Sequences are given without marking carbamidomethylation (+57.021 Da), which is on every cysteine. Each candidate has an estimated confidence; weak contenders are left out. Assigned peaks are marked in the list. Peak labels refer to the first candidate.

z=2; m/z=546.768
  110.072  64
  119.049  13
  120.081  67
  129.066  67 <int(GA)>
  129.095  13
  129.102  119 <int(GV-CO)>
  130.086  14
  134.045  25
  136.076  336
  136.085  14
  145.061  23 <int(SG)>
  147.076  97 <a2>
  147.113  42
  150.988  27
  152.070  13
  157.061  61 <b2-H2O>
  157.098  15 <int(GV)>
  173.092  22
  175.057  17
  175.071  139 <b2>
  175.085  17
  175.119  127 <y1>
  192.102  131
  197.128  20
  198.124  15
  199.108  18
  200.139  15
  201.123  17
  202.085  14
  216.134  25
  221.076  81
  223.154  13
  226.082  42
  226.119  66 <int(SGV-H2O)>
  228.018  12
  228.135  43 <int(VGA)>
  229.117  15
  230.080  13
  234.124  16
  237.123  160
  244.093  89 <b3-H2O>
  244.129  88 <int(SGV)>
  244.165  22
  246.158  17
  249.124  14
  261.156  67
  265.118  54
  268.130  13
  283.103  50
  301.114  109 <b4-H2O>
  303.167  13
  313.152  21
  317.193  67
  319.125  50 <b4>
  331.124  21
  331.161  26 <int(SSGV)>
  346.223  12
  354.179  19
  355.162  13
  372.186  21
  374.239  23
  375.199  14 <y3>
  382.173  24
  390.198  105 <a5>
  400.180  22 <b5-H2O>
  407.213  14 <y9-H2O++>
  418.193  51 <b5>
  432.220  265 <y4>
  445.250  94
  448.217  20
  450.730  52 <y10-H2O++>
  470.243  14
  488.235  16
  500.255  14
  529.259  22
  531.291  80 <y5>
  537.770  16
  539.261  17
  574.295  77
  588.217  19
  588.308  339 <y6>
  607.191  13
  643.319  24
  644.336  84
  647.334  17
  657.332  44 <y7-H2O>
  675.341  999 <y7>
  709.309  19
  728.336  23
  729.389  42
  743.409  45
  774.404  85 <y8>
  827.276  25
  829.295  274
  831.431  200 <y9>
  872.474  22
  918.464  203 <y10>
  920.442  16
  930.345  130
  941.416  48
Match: SSSGVSGVGAER
Estimated confidence: 99%
Molecular formula: C42H73N15O19
Explained intensity: 56%
Precursor neutral mass: 1091.521 Da

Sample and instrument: Sample from Homo sapiens. MS/MS fragmentation: HCD.